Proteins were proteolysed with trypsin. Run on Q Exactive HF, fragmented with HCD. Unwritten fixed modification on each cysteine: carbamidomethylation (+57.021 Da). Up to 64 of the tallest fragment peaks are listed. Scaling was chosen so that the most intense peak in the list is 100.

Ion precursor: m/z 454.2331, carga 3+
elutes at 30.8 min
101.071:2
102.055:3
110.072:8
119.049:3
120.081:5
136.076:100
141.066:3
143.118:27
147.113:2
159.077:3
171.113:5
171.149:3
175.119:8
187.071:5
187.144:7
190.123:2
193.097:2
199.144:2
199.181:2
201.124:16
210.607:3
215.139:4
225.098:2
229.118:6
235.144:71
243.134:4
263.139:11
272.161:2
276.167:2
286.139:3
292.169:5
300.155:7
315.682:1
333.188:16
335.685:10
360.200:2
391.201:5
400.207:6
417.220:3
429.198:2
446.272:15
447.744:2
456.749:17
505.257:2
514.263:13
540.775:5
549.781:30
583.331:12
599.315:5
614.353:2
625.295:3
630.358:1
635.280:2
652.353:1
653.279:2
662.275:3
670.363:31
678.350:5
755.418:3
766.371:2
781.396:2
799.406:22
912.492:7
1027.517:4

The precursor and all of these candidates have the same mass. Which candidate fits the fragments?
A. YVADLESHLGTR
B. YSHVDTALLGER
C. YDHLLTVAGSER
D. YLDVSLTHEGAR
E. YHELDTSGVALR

A = YVADLESHLGTR. The counts of b and y ions that match are 17 for A, 2 for B, 3 for C, 2 for D and 2 for E.

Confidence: confident
What each peak is: {"175.119": "y1", "276.167": "y2", "333.188": "y3", "446.272": "y4", "583.331": "y5", "292.169": "y5^2", "670.363": "y6", "335.685": "y6^2", "799.406": "y7", "400.207": "y7^2", "912.492": "y8", "456.749": "y8^2", "1027.517": "y9", "514.263": "y9^2", "549.781": "y10^2", "599.315": "y11^2", "263.139": "b2", "652.353": "y6-18", "781.396": "y7-18", "391.201": "y7-18^2", "447.744": "y8-18^2", "505.257": "y9-18^2", "540.775": "y10-18^2", "235.144": "a2", "141.066": "int. GT-18", "143.118": "int. VA-28", "159.077": "int. GT", "171.113": "int. VA", "187.071": "int. AD", "201.124": "int. DL-28", "215.139": "int. LE-28", "225.098": "int. SH", "229.118": "int. DL", "243.134": "int. LE", "272.161": "int. LGT", "286.139": "int. VAD", "300.155": "int. ADL", "429.198": "int. ADLE", "102.055": "imm. E", "110.072": "imm. H", "136.076": "imm. Y"}